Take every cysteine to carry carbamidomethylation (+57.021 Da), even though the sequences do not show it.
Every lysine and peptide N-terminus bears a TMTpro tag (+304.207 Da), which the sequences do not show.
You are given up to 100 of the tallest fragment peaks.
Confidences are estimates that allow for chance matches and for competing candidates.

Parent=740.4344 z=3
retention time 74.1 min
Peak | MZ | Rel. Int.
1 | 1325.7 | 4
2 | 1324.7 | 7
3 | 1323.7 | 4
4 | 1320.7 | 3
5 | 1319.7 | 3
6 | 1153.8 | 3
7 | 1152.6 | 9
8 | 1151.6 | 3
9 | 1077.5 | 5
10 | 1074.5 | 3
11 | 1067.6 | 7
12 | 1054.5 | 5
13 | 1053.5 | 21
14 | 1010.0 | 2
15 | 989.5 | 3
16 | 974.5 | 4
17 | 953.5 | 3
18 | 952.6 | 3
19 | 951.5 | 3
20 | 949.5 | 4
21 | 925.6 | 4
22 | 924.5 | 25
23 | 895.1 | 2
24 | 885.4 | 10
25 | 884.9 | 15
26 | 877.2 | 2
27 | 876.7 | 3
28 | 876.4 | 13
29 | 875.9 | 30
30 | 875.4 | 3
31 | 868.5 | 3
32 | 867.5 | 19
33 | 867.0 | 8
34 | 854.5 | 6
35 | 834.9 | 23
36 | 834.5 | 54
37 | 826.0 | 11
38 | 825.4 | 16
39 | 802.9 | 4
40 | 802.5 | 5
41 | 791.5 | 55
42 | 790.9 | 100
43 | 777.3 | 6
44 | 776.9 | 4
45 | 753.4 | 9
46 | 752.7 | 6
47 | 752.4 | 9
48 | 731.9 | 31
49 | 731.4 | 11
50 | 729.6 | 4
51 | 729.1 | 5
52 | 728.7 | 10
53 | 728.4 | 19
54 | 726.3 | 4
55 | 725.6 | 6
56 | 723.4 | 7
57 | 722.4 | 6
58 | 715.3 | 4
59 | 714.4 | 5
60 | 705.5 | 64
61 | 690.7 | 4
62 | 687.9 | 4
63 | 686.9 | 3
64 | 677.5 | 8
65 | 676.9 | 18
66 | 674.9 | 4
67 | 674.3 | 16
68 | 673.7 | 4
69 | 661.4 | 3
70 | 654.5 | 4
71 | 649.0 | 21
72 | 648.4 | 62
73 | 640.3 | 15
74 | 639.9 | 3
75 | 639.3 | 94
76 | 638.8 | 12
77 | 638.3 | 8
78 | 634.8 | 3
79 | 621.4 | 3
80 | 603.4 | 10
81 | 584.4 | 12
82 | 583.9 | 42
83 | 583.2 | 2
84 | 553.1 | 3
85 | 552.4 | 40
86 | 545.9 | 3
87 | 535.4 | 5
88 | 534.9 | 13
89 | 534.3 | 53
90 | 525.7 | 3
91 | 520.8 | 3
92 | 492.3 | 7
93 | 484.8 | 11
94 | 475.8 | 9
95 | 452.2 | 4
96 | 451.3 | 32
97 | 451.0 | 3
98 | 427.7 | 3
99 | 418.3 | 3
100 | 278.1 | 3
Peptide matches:
1. IHVVTNVVEGDISTK (confidence 0.99)
Formula: C86[13C]14H169N21[15N]4O30; Explained intensity: 56%; Bond coverage: 13 of 14; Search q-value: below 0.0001; Protein: Large ribosomal subunit protein uL4 (rplD, A0A291QEB1); Protein positions: 124-138; Taxon: Streptomyces formicae
Fragment assignments: 418.3 -> b1+; 451.3 -> y1+; 452.2 -> y1+ 13C; 484.8 -> b6++; 534.3 -> b7++; 552.4 -> y2+; 583.9 -> b8++; 639.3 -> y3+; 648.4 -> b9++; 654.5 -> b3+; 674.3 -> y10-H2O++; 676.9 -> b10++; 752.4 -> y4+; 753.4 -> b4+; 790.9 -> b12++; 825.4 -> b13-H2O++; 834.5 -> b13++; 854.5 -> b5+; 867.5 -> y5+; 868.5 -> y5+ 13C; 875.9 -> b14-H2O++; 884.9 -> b14++; 924.5 -> y6+; 925.6 -> y6+ 13C; 951.5 -> b6-NH3+; 1053.5 -> y7+; 1054.5 -> y7+ 13C; 1067.6 -> b7+; 1152.6 -> y8+

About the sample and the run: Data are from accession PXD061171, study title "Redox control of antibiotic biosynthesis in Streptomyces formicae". Source species: Streptomyces formicae. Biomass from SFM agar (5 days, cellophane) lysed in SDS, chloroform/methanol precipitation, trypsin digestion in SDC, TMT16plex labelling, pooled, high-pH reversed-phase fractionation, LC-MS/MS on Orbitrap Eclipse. Sample conditions: material: whole-cell biomass; medium: SFM agar; time: 5 days growth. Protease: trypsin. Mass spectrometer: Orbitrap Eclipse. Fragmentation method: CID. Fragments were measured at unit resolution, so match them within 0.5 m/z.